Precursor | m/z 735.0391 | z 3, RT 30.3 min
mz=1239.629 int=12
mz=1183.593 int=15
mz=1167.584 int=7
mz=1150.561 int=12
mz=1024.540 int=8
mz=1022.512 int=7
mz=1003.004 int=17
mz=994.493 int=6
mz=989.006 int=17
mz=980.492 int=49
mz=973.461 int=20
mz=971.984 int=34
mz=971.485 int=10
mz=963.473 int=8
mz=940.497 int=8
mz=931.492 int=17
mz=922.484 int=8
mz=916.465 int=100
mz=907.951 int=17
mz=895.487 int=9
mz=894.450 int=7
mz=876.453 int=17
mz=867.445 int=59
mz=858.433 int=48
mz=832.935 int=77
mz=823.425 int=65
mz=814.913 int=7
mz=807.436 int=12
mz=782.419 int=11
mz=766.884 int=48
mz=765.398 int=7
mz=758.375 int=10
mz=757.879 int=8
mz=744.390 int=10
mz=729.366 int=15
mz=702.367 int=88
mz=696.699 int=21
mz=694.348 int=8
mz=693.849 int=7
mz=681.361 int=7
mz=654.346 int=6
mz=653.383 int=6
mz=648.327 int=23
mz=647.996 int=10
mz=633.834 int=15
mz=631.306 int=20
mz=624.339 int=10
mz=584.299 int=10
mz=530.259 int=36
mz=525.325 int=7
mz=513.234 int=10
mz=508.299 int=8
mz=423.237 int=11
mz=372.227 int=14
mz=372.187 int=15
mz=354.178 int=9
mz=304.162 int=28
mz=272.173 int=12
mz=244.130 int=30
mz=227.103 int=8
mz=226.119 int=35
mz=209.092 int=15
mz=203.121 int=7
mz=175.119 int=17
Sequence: DKQWLEHVQQEEQPRPR (near certain, 99%)
Molecular formula: C95H147N31O30
Error: +1.1 ppm
Taxon: Mus musculus
Order not shown by the fragments: Q9-E11, P14-R15
What each peak is:
ion	m/z
y1	175.12
y2	272.17
y4	525.33
y5	653.38
y6	782.42
y9	1167.58
y9^2	584.30
y10^2	633.83
y11^2	702.37
y12^2	766.88
y13^2	823.43
y14^2	916.47
y15^2	980.49
y16^3	696.70
b2	244.13
b3	372.19
y4-NH3	508.30
y6-NH3	765.40
y7-NH3	894.45
y8-NH3	1022.51
y9-NH3	1150.56
y11-NH3^2	693.85
y12-H2O^2	757.88
y12-NH3^2	758.38
y13-NH3^2	814.91
y14-NH3^2	907.95
y15-H2O^2	971.49
y15-NH3^2	971.98
b2-H2O	226.12
b2-NH3	227.10
b3-H2O	354.18
prec-NH3^3	729.37
y11-NH3^2+i	694.35

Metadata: In terms of species, the sample is from Mus musculus. The digesting enzyme was trypsin. Instrument: Orbitrap Fusion Lumos; fragmentation: HCD.